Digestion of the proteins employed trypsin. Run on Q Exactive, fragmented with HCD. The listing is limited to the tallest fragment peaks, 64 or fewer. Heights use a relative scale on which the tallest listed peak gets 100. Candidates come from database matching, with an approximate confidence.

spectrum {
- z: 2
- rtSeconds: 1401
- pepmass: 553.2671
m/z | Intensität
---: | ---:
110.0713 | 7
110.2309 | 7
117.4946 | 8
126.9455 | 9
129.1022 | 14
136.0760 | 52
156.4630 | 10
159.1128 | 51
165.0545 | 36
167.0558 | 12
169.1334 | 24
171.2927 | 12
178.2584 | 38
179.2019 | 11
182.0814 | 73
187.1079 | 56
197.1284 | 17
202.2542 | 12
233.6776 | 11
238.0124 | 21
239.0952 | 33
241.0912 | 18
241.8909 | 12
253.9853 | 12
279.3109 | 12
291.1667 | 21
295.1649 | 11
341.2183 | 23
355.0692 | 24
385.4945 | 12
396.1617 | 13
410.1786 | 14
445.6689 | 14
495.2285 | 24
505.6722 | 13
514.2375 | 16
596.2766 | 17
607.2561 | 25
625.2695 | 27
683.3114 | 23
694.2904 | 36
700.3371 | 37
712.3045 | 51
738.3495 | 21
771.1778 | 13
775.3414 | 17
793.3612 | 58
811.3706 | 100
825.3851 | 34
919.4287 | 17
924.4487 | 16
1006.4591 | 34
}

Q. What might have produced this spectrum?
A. VSGGGHTSQIY
Estimated confidence: 0.99

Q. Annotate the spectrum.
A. y1 (182.0814), y2 (295.1649), y9 (919.4287), y10 (1006.4591), b2 (187.1079), b6 (495.2285), b7 (596.2766), b8 (683.3114), b9 (811.3706), b10 (924.4487), b9-H2O (793.3612), a2 (159.1128), imm(H) (110.0713), imm(Y) (136.0760)